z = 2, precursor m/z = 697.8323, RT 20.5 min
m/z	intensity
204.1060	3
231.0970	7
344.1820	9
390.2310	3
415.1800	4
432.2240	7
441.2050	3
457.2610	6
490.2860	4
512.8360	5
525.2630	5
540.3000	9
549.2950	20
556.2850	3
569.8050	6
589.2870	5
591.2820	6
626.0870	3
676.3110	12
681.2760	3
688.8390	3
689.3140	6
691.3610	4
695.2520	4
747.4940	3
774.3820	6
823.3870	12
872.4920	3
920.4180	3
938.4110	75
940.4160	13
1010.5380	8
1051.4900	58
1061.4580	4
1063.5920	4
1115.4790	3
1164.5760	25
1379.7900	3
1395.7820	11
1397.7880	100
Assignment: TEIIDFSTDEPK [almost certain, 99%]
Formula: C61H95N13O24; Theoretical neutral mass: 1393.6613 Da; Cleavages seen: 6 of 11; From protein: Protein FAM204A (FAM204A, Q9H8W3); Neutral mass: 1393.650 Da
Fragment annotation:
b2 231.10
b3 344.18
b4 457.26
y5 589.29
y6 676.31
precursor-H2O++ 688.84
precursor-NH3++ 689.31
y7 823.39
y8 938.41
y9 1051.49
y10 1164.58

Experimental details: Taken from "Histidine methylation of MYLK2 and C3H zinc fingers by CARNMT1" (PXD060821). Species in the dataset: Caenorhabditis elegans and Homo sapiens. Sample details: strain: Flp-In T-REx 293 (HEK293-derived). Protease for the digest: trypsin. Measurements were performed with timsTOF Pro as the instrument.